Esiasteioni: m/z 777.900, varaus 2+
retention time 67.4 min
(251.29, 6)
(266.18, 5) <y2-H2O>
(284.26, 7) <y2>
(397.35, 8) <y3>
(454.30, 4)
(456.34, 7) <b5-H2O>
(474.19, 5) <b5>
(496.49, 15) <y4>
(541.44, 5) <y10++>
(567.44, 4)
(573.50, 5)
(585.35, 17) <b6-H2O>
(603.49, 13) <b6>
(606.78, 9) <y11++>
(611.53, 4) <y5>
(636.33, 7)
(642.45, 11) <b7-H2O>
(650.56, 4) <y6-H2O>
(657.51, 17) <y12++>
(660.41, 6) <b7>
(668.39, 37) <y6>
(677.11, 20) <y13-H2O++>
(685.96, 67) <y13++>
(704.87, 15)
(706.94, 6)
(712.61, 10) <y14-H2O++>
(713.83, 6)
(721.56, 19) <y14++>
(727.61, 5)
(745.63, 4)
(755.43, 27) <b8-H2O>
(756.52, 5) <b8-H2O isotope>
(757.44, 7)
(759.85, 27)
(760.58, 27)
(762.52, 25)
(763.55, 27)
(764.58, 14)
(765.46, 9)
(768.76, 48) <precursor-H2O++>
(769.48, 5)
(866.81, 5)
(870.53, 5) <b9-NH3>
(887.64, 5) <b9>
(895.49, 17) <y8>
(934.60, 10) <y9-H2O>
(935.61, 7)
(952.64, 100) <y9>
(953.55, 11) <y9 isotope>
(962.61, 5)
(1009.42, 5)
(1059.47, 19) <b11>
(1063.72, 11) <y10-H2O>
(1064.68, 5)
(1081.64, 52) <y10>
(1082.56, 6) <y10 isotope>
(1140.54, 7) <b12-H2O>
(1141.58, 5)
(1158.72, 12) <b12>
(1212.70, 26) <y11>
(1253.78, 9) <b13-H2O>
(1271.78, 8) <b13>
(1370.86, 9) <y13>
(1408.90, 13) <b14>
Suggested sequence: LAGTMEGLNGDVIHK - confident
Molecular formula: C66H111N19O22S | Bonds covered: 13 of 14 | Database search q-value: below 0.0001 | Protein's organism: Staphylococcus aureus | Stretches of unproven order: L8-N9

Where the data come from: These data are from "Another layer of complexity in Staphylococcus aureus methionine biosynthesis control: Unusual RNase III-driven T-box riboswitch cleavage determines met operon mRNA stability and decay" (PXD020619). This one is from Staphylococcus aureus subsp. aureus str. Newman. The proteins had been digested by trypsin. Fragmentation: CID. MS2 resolution: low (0.5 m/z tolerance).